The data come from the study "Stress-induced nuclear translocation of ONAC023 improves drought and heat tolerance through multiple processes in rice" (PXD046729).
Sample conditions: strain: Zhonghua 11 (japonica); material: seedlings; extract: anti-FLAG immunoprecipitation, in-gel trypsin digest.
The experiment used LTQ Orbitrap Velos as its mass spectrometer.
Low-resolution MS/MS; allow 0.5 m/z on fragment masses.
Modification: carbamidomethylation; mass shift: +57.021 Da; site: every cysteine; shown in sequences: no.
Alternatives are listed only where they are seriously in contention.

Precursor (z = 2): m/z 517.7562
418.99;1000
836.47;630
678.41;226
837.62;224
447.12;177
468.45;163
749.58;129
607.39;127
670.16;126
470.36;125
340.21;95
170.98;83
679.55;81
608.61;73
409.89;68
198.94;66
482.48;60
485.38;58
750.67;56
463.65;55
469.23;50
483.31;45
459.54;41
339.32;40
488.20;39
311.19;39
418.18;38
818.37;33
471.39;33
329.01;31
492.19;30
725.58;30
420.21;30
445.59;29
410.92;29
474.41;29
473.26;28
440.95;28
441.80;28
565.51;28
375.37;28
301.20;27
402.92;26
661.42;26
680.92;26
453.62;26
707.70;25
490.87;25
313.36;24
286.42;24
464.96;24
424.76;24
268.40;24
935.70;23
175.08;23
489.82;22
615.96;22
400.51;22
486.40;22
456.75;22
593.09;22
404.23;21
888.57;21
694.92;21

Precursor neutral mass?
1033.498 Da, where the mass equals 2 times (m/z − 1.00728).

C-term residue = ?
R = arginine.

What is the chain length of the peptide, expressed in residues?
A total of 8 residues.

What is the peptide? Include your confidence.
VVNDMK(ac)MR
Conf.: 95%

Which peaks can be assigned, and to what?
[(418.99, "y6^2+"), (836.47, "y6"), (837.62, "y6 isotope"), (468.45, "y7^2+"), (607.39, "y4"), (170.98, "a2"), (818.37, "y6-18"), (313.36, "b3"), (175.08, "y1")]

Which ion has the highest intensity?
You are looking at y6^2+ at m/z 418.99, which corresponds to the last 6 residues (NDMKMR), charge 2+.

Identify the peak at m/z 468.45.
The ion at m/z 468.45 is y7^2+, corresponding to the last 7 residues (VNDMKMR), charge 2+.